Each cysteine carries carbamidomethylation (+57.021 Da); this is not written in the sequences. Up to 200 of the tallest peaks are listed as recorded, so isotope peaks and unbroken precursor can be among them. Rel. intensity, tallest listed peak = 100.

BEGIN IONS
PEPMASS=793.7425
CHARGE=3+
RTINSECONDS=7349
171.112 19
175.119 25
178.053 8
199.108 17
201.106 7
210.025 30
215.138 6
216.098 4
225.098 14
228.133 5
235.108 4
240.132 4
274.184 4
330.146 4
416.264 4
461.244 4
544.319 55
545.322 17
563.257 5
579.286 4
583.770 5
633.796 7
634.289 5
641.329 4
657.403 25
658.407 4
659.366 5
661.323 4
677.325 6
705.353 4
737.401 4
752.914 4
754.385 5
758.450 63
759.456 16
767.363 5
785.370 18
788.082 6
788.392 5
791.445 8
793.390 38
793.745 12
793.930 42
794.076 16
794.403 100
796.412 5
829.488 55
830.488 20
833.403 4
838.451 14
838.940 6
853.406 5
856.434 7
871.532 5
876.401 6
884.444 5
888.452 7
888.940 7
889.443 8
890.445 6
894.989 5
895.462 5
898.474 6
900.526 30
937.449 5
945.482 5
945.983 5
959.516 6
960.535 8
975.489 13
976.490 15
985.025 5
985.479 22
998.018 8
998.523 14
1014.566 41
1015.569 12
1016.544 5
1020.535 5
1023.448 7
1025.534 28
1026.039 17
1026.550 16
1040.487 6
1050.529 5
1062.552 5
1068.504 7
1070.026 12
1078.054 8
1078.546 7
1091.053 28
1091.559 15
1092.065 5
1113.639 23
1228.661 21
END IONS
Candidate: TPMGGFLGDFKDVNAATLGAAAVR
Conf.: confident, 99%
Mods: none; Elemental formula: C105H167N29O32S; Monoisotopic mass: 2378.2053 Da; Explained intensity: 52%; Bond coverage: 17 of 23; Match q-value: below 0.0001; Species: Pseudomonas aeruginosa; Neutral mass: 2378.206 Da; Residues whose order the peaks leave open: T1-P2, G4-F6, G8-D9, G19-A20
Marked peaks: 758.450 [y8], 544.319 [y6], 829.488 [y9], 1014.566 [y11], 900.526 [y10], 1025.534 [y21 2+], 1091.053 [y22 2+], 657.403 [y7], 175.119 [y1], 1113.639 [y12], 1228.661 [y13], 830.488 [y9 M+1], 171.112 [a2], 199.108 [b2], 1026.039 [y21 2+ M+1], 545.322 [y6 M+1], 759.456 [y8 M+1], 794.076 [precursor 3+ M+1], 1091.559 [y22 2+ M+1], 838.451 [y17 2+], 1015.569 [y11 M+1], 793.745 [precursor 3+], 633.796 [b12 2+], 1023.448 [b10], 215.138 [int TL], 876.401 [b9], 959.516 [y19-H2O 2+], 1016.544 [y21-H2O 2+], 1092.065 [y22 2+ M+2], 767.363 [b15-NH3 2+], 894.989 [y18 2+], 853.406 [b17-NH3 2+], 416.264 [y4], 658.407 [y7 M+1], 330.146 [b3], 274.184 [y2]

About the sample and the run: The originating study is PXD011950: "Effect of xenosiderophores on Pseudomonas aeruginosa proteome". The sample under study is from Pseudomonas aeruginosa PAO1. Enzyme used for proteolysis: trypsin. These spectra were measured on Q Exactive.